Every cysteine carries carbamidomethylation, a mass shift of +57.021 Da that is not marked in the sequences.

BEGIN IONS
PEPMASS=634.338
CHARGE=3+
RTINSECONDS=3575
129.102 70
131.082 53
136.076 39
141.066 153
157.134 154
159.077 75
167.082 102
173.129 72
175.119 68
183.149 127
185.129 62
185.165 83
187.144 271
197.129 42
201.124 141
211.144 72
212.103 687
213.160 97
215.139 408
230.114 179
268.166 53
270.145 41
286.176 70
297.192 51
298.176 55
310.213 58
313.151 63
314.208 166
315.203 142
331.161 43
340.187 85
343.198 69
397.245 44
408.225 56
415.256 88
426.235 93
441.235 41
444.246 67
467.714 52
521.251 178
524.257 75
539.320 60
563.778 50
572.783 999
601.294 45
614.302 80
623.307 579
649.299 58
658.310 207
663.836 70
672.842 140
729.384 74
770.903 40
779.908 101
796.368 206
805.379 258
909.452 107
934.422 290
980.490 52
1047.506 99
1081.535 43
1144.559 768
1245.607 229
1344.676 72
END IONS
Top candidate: GTAITLVTPIEFHSMQR (0.99)
Mods: none
Calculated monoisotopic mass: 1899.9877 Da
Matched intensity: 88%
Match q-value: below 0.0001
Protein: RNA helicase (SMUL_2938, A0AA86APR5)
Species: Sulfurospirillum multivorans
Stretches of unproven order: G1-T2, S14-Q16
Marked peaks:
mz,ion
131.082,a2
141.066,b2-H2O
157.134,int(AI-CO)
159.077,b2
173.129,int(VT-CO)
175.119,y1
183.149,int(PI-CO)
185.129,int(AI)
185.165,int(LV-CO)
187.144,int(IT-CO)
197.129,int(IT-H2O)
201.124,int(VT)
211.144,int(PI)
212.103,b3-H2O
213.160,int(LV)
215.139,int(IT)
230.114,b3
268.166,int(TAI-H2O)
286.176,int(TAI)
298.176,int(VTP)
314.208,int(TLV)
315.203,a4
340.187,int(PIE)
343.198,b4
415.256,int(TLVT)
426.235,b5-H2O
441.235,int(TPIE)
444.246,b5
467.714,y7 2+
521.251,y4
524.257,y8 2+
539.320,b6-H2O
563.778,y9-H2O 2+
572.783,y9 2+
614.302,y10-H2O 2+
623.307,y10 2+
658.310,y5
663.836,y11-H2O 2+
672.842,y11 2+
729.384,y12 2+
770.903,y13-H2O 2+
779.908,y13 2+
805.379,y6
934.422,y7
1047.506,y8
1144.559,y9
1245.607,y10
1344.676,y11

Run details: The study covers Sulfurospirillum multivorans and Sulfurospirillum cavolei NBRC 109482. Experimental condition: material: cells; extract: crude extract, short SDS gel cleanup. Peptides were produced with trypsin as the protease. Which instrument and fragmentation? Orbitrap Fusion and HCD.